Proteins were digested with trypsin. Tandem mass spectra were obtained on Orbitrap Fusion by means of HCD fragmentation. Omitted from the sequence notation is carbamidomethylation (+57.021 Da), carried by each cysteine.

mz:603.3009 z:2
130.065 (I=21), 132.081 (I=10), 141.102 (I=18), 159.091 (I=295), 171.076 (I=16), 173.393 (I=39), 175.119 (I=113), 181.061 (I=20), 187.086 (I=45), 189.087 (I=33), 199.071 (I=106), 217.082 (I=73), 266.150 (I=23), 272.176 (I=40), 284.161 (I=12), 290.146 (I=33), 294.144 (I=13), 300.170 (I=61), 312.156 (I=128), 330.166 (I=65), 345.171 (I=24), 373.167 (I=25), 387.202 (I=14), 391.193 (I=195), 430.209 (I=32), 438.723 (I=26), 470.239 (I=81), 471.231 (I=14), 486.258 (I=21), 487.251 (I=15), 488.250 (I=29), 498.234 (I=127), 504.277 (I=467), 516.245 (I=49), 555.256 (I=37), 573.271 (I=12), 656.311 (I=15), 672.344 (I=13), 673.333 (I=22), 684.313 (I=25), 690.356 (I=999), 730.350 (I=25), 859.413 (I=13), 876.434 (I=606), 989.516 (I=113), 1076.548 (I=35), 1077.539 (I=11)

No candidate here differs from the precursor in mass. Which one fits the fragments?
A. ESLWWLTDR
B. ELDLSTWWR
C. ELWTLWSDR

The answer is A, ESLWWLTDR.

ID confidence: 0.99
Interpreted peaks: 159.091: imm W, 175.119: y1, 189.087: a2, 199.071: b2-H2O, 217.082: b2, 272.176: internal-LW-CO, 290.146: y2, 300.170: internal-LW, 312.156: b3-H2O, 330.166: b3, 345.171: internal-WW-CO, 373.167: internal-WW, 387.202: internal-SLW, 391.193: y3, 430.209: y6-NH3++, 438.723: y6++, 487.251: y4-NH3, 488.250: a4, 498.234: b4-H2O, 504.277: y4, 516.245: b4, 672.344: y5-H2O, 673.333: y5-NH3, 684.313: b5-H2O, 690.356: y5, 859.413: y6-NH3, 876.434: y6, 989.516: y7, 1076.548: y8